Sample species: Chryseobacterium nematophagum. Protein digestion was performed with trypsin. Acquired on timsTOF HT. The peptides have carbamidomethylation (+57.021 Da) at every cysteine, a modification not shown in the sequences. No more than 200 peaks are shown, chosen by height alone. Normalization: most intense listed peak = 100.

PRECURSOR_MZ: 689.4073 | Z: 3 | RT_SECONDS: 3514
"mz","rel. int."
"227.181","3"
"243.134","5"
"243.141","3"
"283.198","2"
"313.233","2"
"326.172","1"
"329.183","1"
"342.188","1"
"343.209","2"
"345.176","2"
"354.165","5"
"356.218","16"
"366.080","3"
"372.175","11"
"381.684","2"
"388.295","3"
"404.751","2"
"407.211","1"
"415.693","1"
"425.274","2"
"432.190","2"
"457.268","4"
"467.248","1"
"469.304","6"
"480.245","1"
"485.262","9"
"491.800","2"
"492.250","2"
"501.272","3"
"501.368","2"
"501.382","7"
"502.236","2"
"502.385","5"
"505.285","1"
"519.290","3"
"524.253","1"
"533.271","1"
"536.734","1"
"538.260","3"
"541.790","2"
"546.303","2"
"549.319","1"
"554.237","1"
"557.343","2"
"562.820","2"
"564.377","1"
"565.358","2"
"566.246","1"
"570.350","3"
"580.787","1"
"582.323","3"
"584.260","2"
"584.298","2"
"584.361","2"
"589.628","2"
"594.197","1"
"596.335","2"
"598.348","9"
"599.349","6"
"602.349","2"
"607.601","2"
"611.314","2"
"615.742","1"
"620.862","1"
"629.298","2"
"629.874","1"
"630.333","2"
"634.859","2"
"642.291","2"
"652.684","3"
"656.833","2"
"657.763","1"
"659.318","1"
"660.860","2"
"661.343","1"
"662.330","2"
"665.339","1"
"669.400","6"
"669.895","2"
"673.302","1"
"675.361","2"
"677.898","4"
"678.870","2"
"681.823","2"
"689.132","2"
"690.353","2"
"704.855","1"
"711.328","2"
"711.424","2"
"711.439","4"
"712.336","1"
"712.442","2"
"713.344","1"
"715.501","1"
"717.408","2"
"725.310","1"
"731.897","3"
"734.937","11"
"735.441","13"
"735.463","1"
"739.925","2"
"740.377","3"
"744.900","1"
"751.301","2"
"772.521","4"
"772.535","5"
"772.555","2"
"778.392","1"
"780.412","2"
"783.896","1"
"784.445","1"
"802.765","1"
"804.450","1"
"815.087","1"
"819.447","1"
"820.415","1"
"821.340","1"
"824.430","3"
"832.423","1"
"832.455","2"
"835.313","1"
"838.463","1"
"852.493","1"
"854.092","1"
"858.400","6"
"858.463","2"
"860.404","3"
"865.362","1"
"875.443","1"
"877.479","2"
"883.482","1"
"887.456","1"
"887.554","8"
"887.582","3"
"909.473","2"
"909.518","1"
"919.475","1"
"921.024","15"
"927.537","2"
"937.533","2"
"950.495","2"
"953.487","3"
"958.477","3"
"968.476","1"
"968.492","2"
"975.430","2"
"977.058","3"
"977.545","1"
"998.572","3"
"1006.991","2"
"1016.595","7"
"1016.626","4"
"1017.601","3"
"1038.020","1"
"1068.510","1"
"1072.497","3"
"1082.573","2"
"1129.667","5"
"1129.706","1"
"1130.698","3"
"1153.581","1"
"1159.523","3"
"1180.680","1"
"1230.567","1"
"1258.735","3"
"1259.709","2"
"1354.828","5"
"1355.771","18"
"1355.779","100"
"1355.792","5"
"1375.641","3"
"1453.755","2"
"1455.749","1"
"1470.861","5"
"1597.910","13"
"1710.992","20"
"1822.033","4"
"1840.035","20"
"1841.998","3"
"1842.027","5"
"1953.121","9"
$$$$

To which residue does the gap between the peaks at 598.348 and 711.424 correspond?
Gap of 113.076 observed, consistent with residue mass 113.084 for leucine or isoleucine (L/I).

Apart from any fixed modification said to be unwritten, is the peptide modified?
Yes: deamidation on Q10.

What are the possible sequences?
LLELEIPEIQ[Deamidated]DGTIILKK
ID confidence: 99%
Close rivals: none found

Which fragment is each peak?
243.13 (internal LE) | 354.17 (internal ELE-H2O) | 356.22 (b3) | 372.18 (internal ELE) | 388.30 (y3) | 469.30 (b4) | 485.26 (internal LELE) | 501.38 (y4) | 565.36 (y10++) | 570.35 (a5) | 584.26 (internal PEIQ[Deamidated]D) | 598.35 (b5) | 599.35 (b5 iso1) | 620.86 (y11-H2O++) | 629.87 (y11++) | 669.40 (y12-H2O++) | 711.42 (b6) | 715.50 (y6) | 734.94 (y13++) | 735.44 (y13++ iso1) | 772.54 (y7) | 887.55 (y8) | 937.53 (b8) | 977.06 (y17++) | 998.57 (y9-H2O) | 1016.60 (y9) | 1017.60 (y9 iso1) | 1129.67 (y10) | 1258.74 (y11) | 1355.78 (y12) | 1597.91 (y14) | 1710.99 (y15) | 1822.03 (y16-H2O) | 1840.04 (y16) | 1953.12 (y17)

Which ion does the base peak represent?
The peak at m/z 1355.779 is the ion y12, which here means the last 12 residues (PEIQDGTIILKK), charge 1+.